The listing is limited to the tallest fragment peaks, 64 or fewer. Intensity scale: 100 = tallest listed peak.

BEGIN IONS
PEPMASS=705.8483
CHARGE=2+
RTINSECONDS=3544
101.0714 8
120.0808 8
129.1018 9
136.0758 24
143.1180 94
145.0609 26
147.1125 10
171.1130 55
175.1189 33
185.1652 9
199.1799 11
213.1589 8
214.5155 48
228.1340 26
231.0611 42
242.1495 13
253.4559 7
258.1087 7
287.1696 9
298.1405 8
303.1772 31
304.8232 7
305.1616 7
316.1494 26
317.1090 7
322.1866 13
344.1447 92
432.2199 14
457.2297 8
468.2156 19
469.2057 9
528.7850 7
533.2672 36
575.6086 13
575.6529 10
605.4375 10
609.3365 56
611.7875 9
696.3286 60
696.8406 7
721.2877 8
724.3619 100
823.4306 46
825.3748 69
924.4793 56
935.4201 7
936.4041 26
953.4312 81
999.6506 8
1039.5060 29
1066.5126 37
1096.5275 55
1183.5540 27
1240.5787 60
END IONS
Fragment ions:
175.1189  y1+ +R
322.1866  y2+ +F
609.3365  y5+ +SSI
724.3619  y6+ +D
823.4306  y7+ +V
924.4793  y8+ +T
1039.5060  y9+ +D
1096.5275  y10+ +G
1183.5540  y11+ +S
1240.5787  y12+ +G
171.1130  b2+ +GL
228.1340  b3+ +G
305.1616  y2-NH3+
611.7875  y12-H2O++
469.2057  b6-H2O+
143.1180  a2+
696.8406  p-H2O++
145.0609  int(GS)
298.1405  int(DTV-H2O)
316.1494  int(DTV)
317.1090  int(GSGD)
120.0808  immonium F
Putative IDs:
1. GLGSGDTVDSSIFR	confident, 99%
Theoretical neutral mass: 1409.6787 Da
Error: +2.4 ppm
Bonds covered: 10 of 13
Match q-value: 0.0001
Protein: Signal-induced proliferation-associated 1-like protein 3 (Sipa1l3, G3X9J0)
Taxon: Mus musculus
Precursor neutral mass: 1409.682 Da
Probably mixed in: DDLLQEYTEQR, 2+, precursor 705.33. Ions: b2+ 231.0611, y2+ 303.1772, b3+ 344.1447, y3+ 432.2199, b4+ 457.2297, y4+ 533.2672, y5+ 696.3286, y6+ 825.3748, y7+ 953.4312, y8+ 1066.5126

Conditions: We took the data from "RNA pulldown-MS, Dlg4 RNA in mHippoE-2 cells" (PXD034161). Origin (species): Mus musculus. The study seeks RNA-binding proteins that prefer m6A-modified RNA, using a biotinylated RNA bait from a known m6A site in the Dlg4 (PSD-95) mRNA 3'-UTR. Lysates of a mouse hippocampal cell line were pulled down with m6A-RNA, unmodified A-RNA or no RNA, and the eluates were compared by proteomics. The sample: strain: mHippoE-2; material: hippocampal cell line lysate; extract: RNA pulldown, streptavidin-agarose, biotin elution. Digestion enzyme: trypsin. The instrument in this experiment was Q Exactive HF.